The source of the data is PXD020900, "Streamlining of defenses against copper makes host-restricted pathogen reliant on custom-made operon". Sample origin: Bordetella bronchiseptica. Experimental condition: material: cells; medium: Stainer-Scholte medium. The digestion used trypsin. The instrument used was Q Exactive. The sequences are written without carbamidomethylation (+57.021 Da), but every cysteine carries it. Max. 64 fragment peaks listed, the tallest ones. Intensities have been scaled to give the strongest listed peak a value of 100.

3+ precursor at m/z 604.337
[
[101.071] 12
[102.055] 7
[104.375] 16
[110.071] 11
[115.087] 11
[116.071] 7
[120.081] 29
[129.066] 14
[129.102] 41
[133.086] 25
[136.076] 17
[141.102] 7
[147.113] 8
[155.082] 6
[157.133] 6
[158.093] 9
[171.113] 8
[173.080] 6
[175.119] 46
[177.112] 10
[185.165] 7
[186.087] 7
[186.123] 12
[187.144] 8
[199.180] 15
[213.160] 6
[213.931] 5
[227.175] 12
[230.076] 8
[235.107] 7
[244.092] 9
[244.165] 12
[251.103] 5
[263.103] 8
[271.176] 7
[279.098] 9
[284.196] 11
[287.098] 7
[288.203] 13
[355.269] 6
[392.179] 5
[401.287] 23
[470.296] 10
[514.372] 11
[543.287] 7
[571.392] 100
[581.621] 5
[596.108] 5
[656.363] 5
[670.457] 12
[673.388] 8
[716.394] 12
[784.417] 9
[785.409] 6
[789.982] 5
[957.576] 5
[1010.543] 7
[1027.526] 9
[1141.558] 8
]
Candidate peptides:
1. KLLDQ[+0.9840]GQAGDNVGILLR 75%
2. KLLDQGQ[+0.9840]AGDNVGILLR 15%
Positional isomers that this scan does not fully resolve.
From protein: Elongation factor Tu (tuf1, Q79G84) | Taxon: Bordetella bronchiseptica | Precursor neutral mass: 1809.989 Da
Assigned peaks, assuming the first:
* 175.119 = y1
* 288.203 = y2
* 401.287 = y3
* 514.372 = y4
* 571.392 = y5
* 670.457 = y6
* 785.409 = y15(2+)
* 355.269 = b3
* 470.296 = b4
* 656.363 = b6
* 784.417 = b7
* 1141.558 = b11
* 158.093 = y1-17
* 271.176 = y2-17
* 1010.543 = y10-17
* 244.092 = int. AGD
* 284.196 = int. GIL
* 287.098 = int. GDN
* 101.071 = imm Q